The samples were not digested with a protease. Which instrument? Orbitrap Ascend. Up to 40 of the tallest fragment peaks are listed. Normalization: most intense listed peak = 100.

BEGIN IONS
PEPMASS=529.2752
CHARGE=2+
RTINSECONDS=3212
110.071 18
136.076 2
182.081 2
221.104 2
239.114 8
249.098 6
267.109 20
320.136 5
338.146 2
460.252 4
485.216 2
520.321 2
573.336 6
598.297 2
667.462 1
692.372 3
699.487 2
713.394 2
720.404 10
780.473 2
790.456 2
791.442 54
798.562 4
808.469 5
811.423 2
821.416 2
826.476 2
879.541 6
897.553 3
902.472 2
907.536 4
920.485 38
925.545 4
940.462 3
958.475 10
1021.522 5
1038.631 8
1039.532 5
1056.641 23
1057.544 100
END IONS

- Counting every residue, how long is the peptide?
  Residue count: 9.

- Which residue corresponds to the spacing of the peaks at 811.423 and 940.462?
  Subtraction gives 129.039, which matches the residue mass of glutamate (E) (129.043).

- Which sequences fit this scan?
  HEAFLGREV (99%)

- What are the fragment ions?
  * 110.071 = imm. H
* 239.114 = a2
* 249.098 = b2-18
* 267.109 = b2
* 320.136 = b3-18
* 338.146 = b3
* 460.252 = y4
* 485.216 = b4
* 573.336 = y5
* 598.297 = b5
* 720.404 = y6
* 791.442 = y7
* 811.423 = b7
* 902.472 = y8-18
* 920.485 = y8
* 940.462 = b8
* 1057.544 = precursor
Another precursor seems to contribute: EEVARKLVI [z=2] - y6 699.487, b6 713.394, y7 798.562, b7 826.476, b8 925.545